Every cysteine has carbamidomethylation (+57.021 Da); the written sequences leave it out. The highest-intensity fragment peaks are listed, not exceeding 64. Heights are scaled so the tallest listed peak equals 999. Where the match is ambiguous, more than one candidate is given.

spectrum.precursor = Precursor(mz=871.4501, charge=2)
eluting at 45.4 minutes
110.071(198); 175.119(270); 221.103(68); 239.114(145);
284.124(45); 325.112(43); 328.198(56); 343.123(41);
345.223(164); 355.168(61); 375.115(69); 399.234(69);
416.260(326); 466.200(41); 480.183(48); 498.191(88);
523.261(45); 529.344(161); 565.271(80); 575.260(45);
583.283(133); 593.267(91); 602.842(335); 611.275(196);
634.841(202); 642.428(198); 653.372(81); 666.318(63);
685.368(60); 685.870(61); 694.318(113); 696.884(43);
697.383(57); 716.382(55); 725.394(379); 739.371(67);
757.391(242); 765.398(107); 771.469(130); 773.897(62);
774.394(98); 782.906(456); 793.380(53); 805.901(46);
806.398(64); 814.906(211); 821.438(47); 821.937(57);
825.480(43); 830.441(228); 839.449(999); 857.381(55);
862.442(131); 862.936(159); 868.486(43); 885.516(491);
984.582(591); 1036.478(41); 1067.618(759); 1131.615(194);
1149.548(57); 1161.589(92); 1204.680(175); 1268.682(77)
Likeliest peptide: LN(+0.98)GSTHM(+15.99)VNELIAGLR
Estimated confidence: secure
Modified residues: deamidation on N2 and oxidation on M7
Molecular formula: C73H124N22O25S
Calculated monoisotopic mass: 1740.8829 Da
Mass error: +1.6 ppm
Cleavages seen: 13 of 15
Observed mass: 1740.886 Da
Residues whose order the peaks leave open: G3-S4, G14-L15
Peak assignments: imm H = 110.071, y1 = 175.119, internal TH-H2O = 221.103, internal TH = 239.114, y3-NH3 = 328.198, y3 = 345.223, y4-NH3 = 399.234, y4 = 416.260, y5 = 529.344, a6 = 583.283, b6-H2O = 593.267, y11-CH4SO^2 = 602.842, b6 = 611.275, y11^2 = 634.841, y6 = 642.428, y12^2 = 685.368, y12^2 M+1 = 685.870, b7-CH4SO = 694.318, y14-CH4SO^2 = 725.394, y14^2 = 757.391, y7 = 771.469, y15-CH4SO^2 = 782.906, b8-CH4SO = 793.380, y15-H2O^2 = 805.901, y15-NH3^2 = 806.398, y15^2 = 814.906, p-CH4SO^2 = 839.449, b8 = 857.381, p-H2O^2 = 862.442, p-NH3^2 = 862.936, y8-NH3 = 868.486, y8 = 885.516, y9 = 984.582, y10-CH4SO = 1067.618, y10 = 1131.615, b11-CH4SO = 1149.548, y11-CH4SO = 1204.680, y11 = 1268.682

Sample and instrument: The proteins had been digested by trypsin. Acquired on Q Exactive with HCD.